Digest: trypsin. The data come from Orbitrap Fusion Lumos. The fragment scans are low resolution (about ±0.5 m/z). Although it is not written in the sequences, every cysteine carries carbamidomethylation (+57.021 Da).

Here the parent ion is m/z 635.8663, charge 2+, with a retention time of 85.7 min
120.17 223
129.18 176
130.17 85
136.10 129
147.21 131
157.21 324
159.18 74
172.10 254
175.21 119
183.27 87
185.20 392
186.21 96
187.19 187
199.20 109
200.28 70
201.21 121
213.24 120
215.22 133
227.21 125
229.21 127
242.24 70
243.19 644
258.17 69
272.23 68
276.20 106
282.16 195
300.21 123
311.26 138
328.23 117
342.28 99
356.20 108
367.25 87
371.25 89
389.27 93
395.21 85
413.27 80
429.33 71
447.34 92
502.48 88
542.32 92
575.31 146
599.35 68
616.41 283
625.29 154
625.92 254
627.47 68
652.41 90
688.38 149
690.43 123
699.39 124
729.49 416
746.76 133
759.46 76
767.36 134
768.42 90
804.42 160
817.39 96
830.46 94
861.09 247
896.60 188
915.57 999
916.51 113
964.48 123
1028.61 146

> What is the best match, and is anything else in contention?
GNAIWLNLITR
Posterior probability: 0.99

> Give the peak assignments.
y7+: 915.57
b3+: 243.19
y6+: 729.49
y1-H2O+: 157.21
y5+: 616.41
b2+: 172.10
y8+: 1028.61
a3+: 215.22
y1+: 175.21
a4+: 328.23
y7+ 13C: 916.51
b4+: 356.20
y2+: 276.20
y3+: 389.27
b5+: 542.32
y3-H2O+: 371.25
y4+: 502.48
imm. W: 159.18
y2-H2O+: 258.17
y5-NH3+: 599.35